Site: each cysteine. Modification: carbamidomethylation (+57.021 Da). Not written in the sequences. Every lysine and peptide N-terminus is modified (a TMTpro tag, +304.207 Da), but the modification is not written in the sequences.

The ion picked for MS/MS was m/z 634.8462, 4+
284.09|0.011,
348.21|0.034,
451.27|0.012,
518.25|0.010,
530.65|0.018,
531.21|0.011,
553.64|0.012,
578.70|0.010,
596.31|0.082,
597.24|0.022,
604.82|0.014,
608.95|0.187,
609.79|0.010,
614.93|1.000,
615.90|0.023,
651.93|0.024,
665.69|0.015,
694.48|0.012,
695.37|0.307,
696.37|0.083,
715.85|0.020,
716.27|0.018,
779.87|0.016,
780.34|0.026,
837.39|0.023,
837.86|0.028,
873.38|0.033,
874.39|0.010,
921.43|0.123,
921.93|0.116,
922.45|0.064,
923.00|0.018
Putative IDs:
  AYGVPADGATLIRPDGFVAWR: 0.90
Mass error: -0.1 ppm
Matched intensity: 80%
Backbone bonds with an ion: 6 of 20
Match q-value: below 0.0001
Source protein: Monooxygenase (KY5_6676, A0A291QJQ1)
Organism: Streptomyces formicae
Observed mass: 2535.356 Da
Order not fixed by the main ion series: A1-G3, G8-L11, I12-R21
Ions assigned: 596.31 = b3, 597.24 = b3+i, 608.95 = y10(2+), 614.93 = y17(3+), 651.93 = b11-18(2+), 695.37 = b4, 696.37 = b4+i, 780.34 = y14(2+), 837.86 = y15(2+), 873.38 = y16(2+), 921.93 = y17(2+)

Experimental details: Sample from Streptomyces formicae. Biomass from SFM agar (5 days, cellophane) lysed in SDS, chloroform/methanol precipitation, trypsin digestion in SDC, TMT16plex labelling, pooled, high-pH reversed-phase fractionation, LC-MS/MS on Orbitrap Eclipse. Sample details: material: whole-cell biomass; medium: SFM agar; time: 5 days growth. Digestion protease: trypsin. Acquisition: CID on Orbitrap Eclipse. Fragments were measured at unit resolution, so match them within 0.5 m/z.